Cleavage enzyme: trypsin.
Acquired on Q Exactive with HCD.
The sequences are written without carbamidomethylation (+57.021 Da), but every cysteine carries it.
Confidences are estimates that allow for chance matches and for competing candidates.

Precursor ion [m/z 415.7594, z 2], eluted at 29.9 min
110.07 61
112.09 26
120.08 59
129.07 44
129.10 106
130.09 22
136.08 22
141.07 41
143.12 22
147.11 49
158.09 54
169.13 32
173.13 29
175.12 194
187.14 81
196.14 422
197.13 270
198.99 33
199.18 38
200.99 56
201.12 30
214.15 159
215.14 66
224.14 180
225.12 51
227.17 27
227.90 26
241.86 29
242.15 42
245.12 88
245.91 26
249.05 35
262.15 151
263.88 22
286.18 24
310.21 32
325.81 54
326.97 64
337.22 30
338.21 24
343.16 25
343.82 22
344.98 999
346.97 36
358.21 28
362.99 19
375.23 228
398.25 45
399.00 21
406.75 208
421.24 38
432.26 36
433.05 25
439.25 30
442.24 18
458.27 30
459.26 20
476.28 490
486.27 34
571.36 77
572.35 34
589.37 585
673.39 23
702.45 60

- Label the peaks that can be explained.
  175.12 is y1 | 262.15 is y2 | 375.23 is y3 | 476.28 is y4 | 589.37 is y5 | 702.45 is y6 | 242.15 is b2 | 158.09 is y1-NH3 | 245.12 is y2-NH3 | 358.21 is y3-NH3 | 458.27 is y4-H2O | 459.26 is y4-NH3 | 571.36 is y5-H2O | 286.18 is y5-H2O++ | 224.14 is b2-H2O | 225.12 is b2-NH3 | 337.22 is b3-H2O | 338.21 is b3-NH3 | 439.25 is b4-NH3 | 214.15 is a2 | 406.75 is p-H2O++ | 173.13 is internal LS-CO | 187.14 is internal LT-CO | 197.13 is internal LT-H2O | 199.18 is internal LL-CO | 201.12 is internal LS | 215.14 is internal LT | 227.17 is internal LL | 112.09 is R-NH3 immonium

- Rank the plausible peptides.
  QLLTLSR [90%] or QILTLSR [5%]
The I/L forms fit the peaks equally well.

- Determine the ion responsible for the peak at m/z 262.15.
  It is y2 at m/z 262.15: the last 2 residues (SR), charge 1+.

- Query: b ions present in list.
  b2.